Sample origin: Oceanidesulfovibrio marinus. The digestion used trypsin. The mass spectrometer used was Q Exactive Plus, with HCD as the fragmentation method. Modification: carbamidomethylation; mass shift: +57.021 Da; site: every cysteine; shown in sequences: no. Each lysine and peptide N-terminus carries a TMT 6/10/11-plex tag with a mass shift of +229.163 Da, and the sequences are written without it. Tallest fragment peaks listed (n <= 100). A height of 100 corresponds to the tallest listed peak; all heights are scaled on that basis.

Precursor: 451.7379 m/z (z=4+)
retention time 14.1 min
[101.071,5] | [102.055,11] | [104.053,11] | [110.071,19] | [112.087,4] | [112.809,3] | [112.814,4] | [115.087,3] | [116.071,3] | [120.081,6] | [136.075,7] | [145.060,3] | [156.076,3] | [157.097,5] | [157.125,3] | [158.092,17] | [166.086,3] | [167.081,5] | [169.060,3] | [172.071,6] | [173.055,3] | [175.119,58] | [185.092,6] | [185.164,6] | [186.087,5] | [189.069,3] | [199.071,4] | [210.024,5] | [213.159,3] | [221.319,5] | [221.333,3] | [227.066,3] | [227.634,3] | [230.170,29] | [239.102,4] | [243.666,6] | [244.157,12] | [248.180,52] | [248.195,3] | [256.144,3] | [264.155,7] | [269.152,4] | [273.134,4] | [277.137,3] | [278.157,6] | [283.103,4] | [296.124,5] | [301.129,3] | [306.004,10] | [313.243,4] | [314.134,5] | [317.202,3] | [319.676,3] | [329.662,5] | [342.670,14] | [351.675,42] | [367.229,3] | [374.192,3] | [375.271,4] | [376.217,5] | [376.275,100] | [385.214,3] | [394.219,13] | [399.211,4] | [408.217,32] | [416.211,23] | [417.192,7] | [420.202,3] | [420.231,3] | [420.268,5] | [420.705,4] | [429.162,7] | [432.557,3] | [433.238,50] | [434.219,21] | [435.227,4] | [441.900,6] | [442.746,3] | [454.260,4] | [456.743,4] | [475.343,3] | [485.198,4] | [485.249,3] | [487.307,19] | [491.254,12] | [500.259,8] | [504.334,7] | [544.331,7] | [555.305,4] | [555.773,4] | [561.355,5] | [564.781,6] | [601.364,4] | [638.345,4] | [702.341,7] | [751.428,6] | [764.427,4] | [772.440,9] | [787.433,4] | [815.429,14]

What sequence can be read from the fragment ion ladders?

The precursor's neutral mass is 1802.922 Da, given m/z 451.7379 and charge 4+.

y-ion ladder, read starting at the C-terminus, from H2O plus a proton (19.018):
y1 376.275: +357.257 = K(+229.16)
y2 504.334: +128.059 = Q
y3 561.355: +57.021 = G
MH+ minus the last y ion: 1242.57 = a stretch that the mass alone does not identify

b series, N-terminal residue first, counted from a proton (1.007):
b1 317.202: +316.195 = S with the terminal +229.16
b2 454.260: +137.058 = H
b3 555.305: +101.045 = T
b4 702.341: +147.036 = M(+15.99)
b5 815.429: +113.088 = L/I

b 815.429 plus y 561.355 differs from the neutral mass plus two protons by 428.15 = a stretch that the mass alone does not identify

These singly charged ions give only part of the sequence: SHTM[+15.9949]L(428.15 Da)GQK. I and L are not distinguished.

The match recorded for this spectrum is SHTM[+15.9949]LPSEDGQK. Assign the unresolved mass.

PSED accounts for the 428.15 gap (calc. 428.154).
Its calculated mass is 1802.924 Da, and the precursor gives 1802.922.

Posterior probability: 99%
Interpreted peaks: 376.275: y1, 504.334: y2, 561.355: y3, 317.202: b1, 454.260: b2, 227.634: b2 2+, 555.305: b3, 278.157: b3 2+, 702.341: b4, 351.675: b4 2+, 815.429: b5, 408.217: b5 2+, 456.743: b6 2+, 500.259: b7 2+, 564.781: b8 2+, 487.307: y2-NH3, 244.157: y2-NH3 2+, 544.331: y3-NH3, 269.152: b3-H2O 2+, 638.345: b4-CH4SO, 342.670: b4-H2O 2+, 751.428: b5-CH4SO, 399.211: b5-H2O 2+, 491.254: b7-H2O 2+, 555.773: b8-H2O 2+, 787.433: a5, 296.124: internal PSE-H2O, 314.134: internal PSE, 429.162: internal PSED, 101.071: Q immonium, 102.055: E immonium, 104.053: M immonium, 110.071: H immonium, 230.170: cleaved tag